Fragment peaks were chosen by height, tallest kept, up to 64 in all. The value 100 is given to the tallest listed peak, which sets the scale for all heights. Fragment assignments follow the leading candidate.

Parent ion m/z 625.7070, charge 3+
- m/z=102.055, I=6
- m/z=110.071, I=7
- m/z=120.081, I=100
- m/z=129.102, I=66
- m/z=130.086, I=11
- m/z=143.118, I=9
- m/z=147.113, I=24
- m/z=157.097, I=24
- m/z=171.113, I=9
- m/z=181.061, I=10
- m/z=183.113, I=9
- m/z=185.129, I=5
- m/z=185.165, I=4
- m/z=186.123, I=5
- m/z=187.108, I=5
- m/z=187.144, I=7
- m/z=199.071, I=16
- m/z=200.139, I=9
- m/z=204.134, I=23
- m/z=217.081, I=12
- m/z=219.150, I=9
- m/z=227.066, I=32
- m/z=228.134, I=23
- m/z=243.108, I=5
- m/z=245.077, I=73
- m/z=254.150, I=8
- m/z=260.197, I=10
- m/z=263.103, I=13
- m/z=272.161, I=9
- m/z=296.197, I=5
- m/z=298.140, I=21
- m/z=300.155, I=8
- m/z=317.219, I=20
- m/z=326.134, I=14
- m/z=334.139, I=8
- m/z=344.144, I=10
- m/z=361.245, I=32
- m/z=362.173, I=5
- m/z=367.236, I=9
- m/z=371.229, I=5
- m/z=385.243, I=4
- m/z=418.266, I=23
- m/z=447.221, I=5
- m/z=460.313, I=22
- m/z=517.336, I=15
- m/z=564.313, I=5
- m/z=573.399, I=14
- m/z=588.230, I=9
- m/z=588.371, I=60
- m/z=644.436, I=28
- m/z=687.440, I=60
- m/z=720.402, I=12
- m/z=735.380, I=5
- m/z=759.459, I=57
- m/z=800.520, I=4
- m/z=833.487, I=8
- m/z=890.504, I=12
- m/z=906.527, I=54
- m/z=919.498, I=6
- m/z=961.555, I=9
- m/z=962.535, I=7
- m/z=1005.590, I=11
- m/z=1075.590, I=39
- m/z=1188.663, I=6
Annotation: 147.113: y1 | 204.134: y2 | 317.219: y3 | 418.266: y4 | 517.336: y5 | 588.371: y6 | 687.440: y7 | 800.520: y8 | 157.097: b2 | 228.134: b3 | 720.402: b7 | 833.487: b8 | 890.504: b9 | 1075.590: b11 | 1188.663: b12 | 130.086: y1-NH3 | 186.123: y2-H2O | 187.108: y2-NH3 | 129.102: a2 | 200.139: a3 | 243.108: int. GAN | 254.150: int. AVT-H2O | 272.161: int. AVT | 300.155: int. EIG | 371.229: int. VAVT | 385.243: int. AVTL | 102.055: imm E | 110.071: imm H
Hits:
1. GVAILHEIGANIVAVTLGK | very strong, 99%
Precursor error: +0.1 ppm
Bond coverage: 13 of 18
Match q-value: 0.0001
Protein: Uncharacterized sugar kinase YdjE (ydjE, O34768)
Taxon: Bacillus subtilis
Neutral mass: 1874.099 Da
Order not fixed by the main ion series: G1-V2, I4-E7, A10-N11

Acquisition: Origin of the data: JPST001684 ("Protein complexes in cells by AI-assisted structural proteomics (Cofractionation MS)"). This one is from Bacillus subtilis subsp. subtilis str. 168. The sample: strain: 168. The protease here was trypsin. Instrument of acquisition: Q Exactive.